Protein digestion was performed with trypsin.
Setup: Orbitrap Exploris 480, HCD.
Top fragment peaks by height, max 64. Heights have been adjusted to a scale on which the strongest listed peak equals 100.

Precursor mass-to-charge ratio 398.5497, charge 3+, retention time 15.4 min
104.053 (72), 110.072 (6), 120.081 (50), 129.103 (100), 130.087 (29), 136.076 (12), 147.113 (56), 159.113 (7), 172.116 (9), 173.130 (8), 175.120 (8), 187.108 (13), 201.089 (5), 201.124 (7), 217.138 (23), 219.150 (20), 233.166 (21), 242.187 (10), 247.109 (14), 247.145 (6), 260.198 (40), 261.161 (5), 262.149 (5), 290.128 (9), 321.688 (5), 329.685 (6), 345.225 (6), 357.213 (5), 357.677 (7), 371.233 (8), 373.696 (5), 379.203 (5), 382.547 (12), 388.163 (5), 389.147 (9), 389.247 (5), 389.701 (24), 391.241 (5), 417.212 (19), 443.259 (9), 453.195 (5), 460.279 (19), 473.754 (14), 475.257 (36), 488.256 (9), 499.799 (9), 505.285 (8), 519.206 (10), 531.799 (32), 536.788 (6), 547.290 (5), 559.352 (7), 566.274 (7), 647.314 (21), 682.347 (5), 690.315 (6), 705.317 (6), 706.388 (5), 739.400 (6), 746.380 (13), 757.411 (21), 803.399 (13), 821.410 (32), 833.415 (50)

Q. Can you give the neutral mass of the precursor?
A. With 1.00728 as the proton mass, (m/z − 1.00728) × 3 = 1192.627 Da.

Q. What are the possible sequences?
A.
- MLKDM[+15.9949]VAEIK (99%)

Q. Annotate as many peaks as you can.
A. 147.11: y(1) | 260.20: y(2) | 460.28: y(4) | 559.35: y(5) | 706.39: y(6) | 821.41: y(7) | 475.26: y(8)^2+ | 531.80: y(9)^2+ | 488.26: b(4) | 129.10: y(1)-H2O | 130.09: y(1)-NH3 | 242.19: y(2)-H2O | 371.23: y(3)-H2O | 757.41: y(7)-CH4SO | 803.40: y(7)-H2O | 443.26: y(8)-CH4SO^2+ | 499.80: y(9)-CH4SO^2+ | 217.14: a(2) | 357.21: int. LKD | 104.05: M immonium

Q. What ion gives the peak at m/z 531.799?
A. Peak at m/z 531.799, assigned y(9)^2+: the last 9 residues (LKDMVAEIK), charge 2+.

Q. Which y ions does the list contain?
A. y1, y2, y4, y5, y6, y7, y8 and y9.

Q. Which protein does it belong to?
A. Thermosome subunit (H0S71_04300, A0A7J9S155, Methanococcus maripaludis), residues 268 to 277; the same sequence is also encoded elsewhere (other genes: 3).